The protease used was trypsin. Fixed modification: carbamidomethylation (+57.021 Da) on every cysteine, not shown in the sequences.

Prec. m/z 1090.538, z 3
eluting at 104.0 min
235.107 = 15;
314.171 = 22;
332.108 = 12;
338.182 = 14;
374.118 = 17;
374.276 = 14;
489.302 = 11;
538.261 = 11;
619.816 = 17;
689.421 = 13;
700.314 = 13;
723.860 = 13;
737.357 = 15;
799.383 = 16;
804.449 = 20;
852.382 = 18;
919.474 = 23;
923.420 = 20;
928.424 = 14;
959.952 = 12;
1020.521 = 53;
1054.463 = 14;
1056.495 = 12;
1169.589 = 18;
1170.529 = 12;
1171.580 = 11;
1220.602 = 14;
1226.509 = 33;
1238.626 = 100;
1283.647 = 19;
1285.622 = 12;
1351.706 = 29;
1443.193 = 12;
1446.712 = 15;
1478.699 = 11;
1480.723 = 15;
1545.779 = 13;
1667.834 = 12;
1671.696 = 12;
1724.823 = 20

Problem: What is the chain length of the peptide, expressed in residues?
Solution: Length: 29 residues.

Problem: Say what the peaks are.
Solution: y3 +KVK at 374.28; y4 +D at 489.30; y6 +TV at 689.42; y7 +D at 804.45; y8 +D at 919.47; y9 +T at 1020.52; y11 +FA at 1238.63; y11++ at 619.82; y12 +I at 1351.71; y15 +DEE at 1724.82; y20++ at 1171.58; y25++ at 1443.19; b3 +ALE at 314.17; b7 at 700.31; b8 +V at 799.38; b9 +E at 928.42; b12 +KLN at 1283.65; b13 +Y at 1446.71; b13++ at 723.86; b14 +V at 1545.78; b17++ +DEE at 959.95; int. TDD at 332.11; int. DEE at 374.12

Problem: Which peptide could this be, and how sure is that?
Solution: ALEAGEEVEKLNYVDEEIFATDDTVDKVK
Certainty: 99%

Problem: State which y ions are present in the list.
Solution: y3, y4, y6, y7, y8, y9, y11, y12, y15, y20 and y25.

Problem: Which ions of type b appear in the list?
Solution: b3, b7, b8, b9, b12, b13, b14 and b17.

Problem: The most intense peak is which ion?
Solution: The m/z 1238.626 peak is y11, meaning the last 11 residues (FATDDTVDKVK), charge 1+.